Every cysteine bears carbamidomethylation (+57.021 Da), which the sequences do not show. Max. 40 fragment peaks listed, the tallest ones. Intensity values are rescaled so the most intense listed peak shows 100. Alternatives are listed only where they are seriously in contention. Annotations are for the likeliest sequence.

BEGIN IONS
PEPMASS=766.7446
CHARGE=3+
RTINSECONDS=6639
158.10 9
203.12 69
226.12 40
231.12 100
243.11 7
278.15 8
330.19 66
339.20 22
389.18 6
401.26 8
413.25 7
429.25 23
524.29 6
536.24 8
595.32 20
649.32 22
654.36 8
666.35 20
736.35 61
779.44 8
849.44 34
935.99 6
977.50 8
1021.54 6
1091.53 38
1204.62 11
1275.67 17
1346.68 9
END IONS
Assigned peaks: {"b2": 231.12, "a2": 203.12, "b3": 330.19, "y6": 736.35, "internal PQ": 226.12, "y9": 1091.53, "y7": 849.44, "b4": 429.25, "y5": 649.32, "internal PQL": 339.20, "y11": 1275.67, "y10": 1204.62, "y12": 1346.68, "b6": 654.36, "y4": 536.24, "a4": 401.26, "y8": 977.50, "y2": 278.15, "internal NQ": 243.11, "internal PQLGQ": 524.29, "y3-H2O": 389.18}
Assignment: MVVVPQLGQAAINQISLEEMK
Est. probability: 99%
Mods: none
Formula: C100H172N26O31S2
Matched intensity: 88%
Protein match: 3-dehydroquinate synthase (aroB, Q8DUW2)
Measured neutral mass: 2297.212 Da
Stretches of unproven order: M1-V2, P5-Q6, L7-Q9, M20-K21

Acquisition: The sample was sourced from Streptococcus mutans serotype C. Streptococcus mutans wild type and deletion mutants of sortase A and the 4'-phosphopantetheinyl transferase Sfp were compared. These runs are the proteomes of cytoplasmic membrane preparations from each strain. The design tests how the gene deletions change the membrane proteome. Recorded for this sample: material: cytoplasmic membrane; medium: Terleckyj defined medium; genotype: sfp deletion. The protease here was trypsin. Instrument = Q Exactive HF.